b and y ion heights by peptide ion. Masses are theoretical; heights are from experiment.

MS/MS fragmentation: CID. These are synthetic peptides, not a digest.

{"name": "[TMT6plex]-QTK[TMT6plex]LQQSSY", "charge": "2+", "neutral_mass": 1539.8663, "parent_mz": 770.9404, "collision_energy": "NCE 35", "peaks": [[593.371, 100, "b6++"], [636.887, 79, "b7++"], [529.342, 55, "b5++"], [680.403, 45, "b8++"], [1183.652, 18, "y8"], [1057.677, 17, "b5"], [465.313, 15, "b4++"], [929.618, 15, "b4"], [816.534, 12, "b3"], [358.229, 11, "b1"], [1082.604, 8, "y7"], [459.276, 5, "b2"], [1185.736, 4, "b6"], [484.204, 2, "y4"], [725.346, 2, "y6"], [612.262, 1, "y5"]]}

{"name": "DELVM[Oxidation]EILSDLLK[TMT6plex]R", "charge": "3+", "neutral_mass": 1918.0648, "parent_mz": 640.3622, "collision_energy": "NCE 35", "peaks": [[731.929, 100, "y10++"], [781.463, 61, "y11++"], [838.005, 40, "y12++"], [480.806, 23, "y6++"], [358.161, 18, "b3"], [537.348, 18, "y7++"], [593.890, 17, "y8++"], [733.307, 15, "b6"], [457.229, 14, "b4"], [604.265, 14, "b5"], [245.077, 13, "b2"], [658.411, 13, "y9++"], [437.290, 10, "y5++"], [872.984, 9, "b13++"], [959.475, 5, "b8"], [379.776, 4, "y4++"], [846.391, 4, "b7"], [266.692, 3, "y2++"], [323.234, 3, "y3++"], [873.572, 2, "y5"], [960.604, 2, "y6"], [1046.507, 2, "b9"], [758.545, 1, "y4"], [1274.618, 1, "b11"], [1387.703, 1, "b12"]]}

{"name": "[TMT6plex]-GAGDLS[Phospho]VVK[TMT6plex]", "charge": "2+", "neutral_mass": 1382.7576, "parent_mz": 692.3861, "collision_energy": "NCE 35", "peaks": [[643.361, 100, "b5"], [530.277, 3, "b4"], [376.276, 2, "y1"], [574.413, 1, "y3"]]}